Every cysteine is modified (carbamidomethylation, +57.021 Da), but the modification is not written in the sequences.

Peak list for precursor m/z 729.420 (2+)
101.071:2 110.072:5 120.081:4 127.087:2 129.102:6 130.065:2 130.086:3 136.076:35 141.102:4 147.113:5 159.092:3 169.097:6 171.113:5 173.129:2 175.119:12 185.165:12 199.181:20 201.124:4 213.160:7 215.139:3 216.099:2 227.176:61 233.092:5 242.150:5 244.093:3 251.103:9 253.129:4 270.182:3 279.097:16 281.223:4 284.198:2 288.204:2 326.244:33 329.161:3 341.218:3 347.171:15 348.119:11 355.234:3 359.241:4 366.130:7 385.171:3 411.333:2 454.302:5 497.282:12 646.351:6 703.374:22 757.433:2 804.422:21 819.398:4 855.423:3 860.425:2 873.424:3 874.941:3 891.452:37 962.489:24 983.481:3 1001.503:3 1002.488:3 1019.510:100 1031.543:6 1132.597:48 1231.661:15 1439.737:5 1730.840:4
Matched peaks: 171.113 [IG internal] | 175.119 [y1] | 185.165 [LV-CO internal] | 199.181 [a2] | 213.160 [LV internal] | 216.099 [GAS internal] | 227.176 [b2] | 242.150 [IGA internal] | 270.182 [VIG internal] | 288.204 [y2] | 326.244 [b3] | 341.218 [VIGA internal] | 359.241 [y3] | 646.351 [y6] | 703.374 [y7] | 804.422 [y8] | 891.452 [y9] | 962.489 [y10] | 1001.503 [y11-H2O] | 1002.488 [y11-NH3] | 1019.510 [y11] | 1132.597 [y12] | 1231.661 [y13]
Call: LLVIGASTGGTEAIR, 99%
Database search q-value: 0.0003
Neutral mass: 1456.825 Da

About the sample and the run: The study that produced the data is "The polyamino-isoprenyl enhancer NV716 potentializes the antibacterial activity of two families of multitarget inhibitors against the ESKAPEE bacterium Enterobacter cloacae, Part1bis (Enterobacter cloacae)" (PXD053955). Source species: Enterobacter cloacae. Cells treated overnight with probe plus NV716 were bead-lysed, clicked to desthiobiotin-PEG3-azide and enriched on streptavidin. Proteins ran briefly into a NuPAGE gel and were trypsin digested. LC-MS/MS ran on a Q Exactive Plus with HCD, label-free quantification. Recorded for this sample: strain: ATCC 23355; material: cell lysate; extract: streptavidin enrichment of click-labelled proteins. The digesting enzyme was trypsin. Tandem mass spectra were obtained on Q Exactive Plus. Fragment m/z values are singly charged equivalents where a charge could be assigned, and as recorded otherwise.